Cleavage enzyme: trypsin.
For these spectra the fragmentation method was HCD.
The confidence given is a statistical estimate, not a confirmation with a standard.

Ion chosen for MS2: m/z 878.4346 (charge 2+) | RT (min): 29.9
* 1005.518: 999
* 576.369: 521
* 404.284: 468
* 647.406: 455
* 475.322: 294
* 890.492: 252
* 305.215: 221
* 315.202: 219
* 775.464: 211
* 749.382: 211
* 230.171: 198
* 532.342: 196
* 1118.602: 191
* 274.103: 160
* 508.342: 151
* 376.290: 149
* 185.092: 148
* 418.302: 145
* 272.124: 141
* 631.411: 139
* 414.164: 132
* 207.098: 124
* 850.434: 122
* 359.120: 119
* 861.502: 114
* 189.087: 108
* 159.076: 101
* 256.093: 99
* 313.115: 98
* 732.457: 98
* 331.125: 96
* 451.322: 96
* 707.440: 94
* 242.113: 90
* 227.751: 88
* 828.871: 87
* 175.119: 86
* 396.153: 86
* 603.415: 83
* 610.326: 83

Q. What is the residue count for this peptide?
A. It contains 15 residues.

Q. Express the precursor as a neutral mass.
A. First m/z − 1.00728, then × 2: 1754.855 Da.

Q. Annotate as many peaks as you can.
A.
1005.52 b7
576.37 b3
404.28 b1
647.41 b4
475.32 b2
890.49 b6
305.22 intact tag
775.46 b5
1118.60 b8
274.10 internal TGD
376.29 a1
207.10 y2
359.12 internal QDD
189.09 y2-18
159.08 internal TG
256.09 internal TGD-18
331.13 internal TGDG

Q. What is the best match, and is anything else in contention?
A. (+304.21)-VATAQDDITGDGTTS (99%)

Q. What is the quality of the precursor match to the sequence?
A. Referenced to the computed m/z of 878.4320, the error is +2.9 ppm.